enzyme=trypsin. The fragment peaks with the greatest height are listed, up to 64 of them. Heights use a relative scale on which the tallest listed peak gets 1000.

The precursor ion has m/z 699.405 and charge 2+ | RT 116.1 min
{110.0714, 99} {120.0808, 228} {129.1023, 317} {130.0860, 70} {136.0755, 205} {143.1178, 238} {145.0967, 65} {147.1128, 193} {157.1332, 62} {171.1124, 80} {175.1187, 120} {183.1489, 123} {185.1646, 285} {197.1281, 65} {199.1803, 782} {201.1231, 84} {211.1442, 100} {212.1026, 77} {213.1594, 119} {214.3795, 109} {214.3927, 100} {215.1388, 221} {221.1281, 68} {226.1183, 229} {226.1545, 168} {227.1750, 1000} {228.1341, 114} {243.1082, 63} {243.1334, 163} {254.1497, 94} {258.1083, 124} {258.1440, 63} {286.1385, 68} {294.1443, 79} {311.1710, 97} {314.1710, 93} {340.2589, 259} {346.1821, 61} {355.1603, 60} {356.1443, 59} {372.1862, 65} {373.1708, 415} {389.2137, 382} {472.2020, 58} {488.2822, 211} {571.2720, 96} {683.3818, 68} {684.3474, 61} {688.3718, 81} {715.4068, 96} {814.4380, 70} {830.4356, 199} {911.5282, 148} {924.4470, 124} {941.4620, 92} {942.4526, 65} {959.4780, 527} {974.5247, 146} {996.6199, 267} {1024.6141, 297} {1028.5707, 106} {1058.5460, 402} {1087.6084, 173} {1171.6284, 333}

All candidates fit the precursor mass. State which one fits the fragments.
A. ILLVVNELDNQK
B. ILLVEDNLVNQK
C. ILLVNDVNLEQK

B: ILLVEDNLVNQK. A count of matched b and y ions gives 7 for A, 10 for B and 6 for C.

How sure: confident
Fragment annotation:
147.1128	y1
389.2137	y3
488.2822	y4
715.4068	y6
830.4356	y7
959.4780	y8
1058.5460	y9
1171.6284	y10
227.1750	b2
340.2589	b3
129.1023	y1-18
130.0860	y1-17
258.1440	y2-17
372.1862	y3-17
941.4620	y8-18
942.4526	y8-17
199.1803	a2
185.1646	internal LV-28
213.1594	internal LV
228.1341	internal NL
243.1082	internal NQ
472.2020	internal EDNL